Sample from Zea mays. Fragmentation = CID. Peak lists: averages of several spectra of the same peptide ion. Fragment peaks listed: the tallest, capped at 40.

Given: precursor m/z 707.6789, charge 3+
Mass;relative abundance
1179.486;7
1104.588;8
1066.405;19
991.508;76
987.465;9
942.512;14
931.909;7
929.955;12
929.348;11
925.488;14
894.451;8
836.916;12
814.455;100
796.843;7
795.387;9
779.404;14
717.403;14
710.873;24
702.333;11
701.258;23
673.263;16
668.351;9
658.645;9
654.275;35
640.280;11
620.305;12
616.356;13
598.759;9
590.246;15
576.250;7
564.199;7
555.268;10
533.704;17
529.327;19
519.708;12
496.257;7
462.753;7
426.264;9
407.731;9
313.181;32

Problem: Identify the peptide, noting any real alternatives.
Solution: FDWDHPMHLQPTSPTAIK
Posterior probability: 99%

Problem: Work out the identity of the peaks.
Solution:
407.731 y8^2
462.753 y9-18^2
529.327 y5
533.704 b8^2
555.268 int(PTSPTA)
564.199 b4
590.246 b9^2
616.356 y6
620.305 y16^3
654.275 b10^2
658.645 y17^3
673.263 a5
701.258 b5
710.873 y13^2
717.403 y7
779.404 y14^2
796.843 b13^2
814.455 y8
836.916 y15^2
925.488 y9-17
929.348 b7
929.955 y16^2
942.512 y9
987.465 y17^2
1066.405 b8
1179.486 b9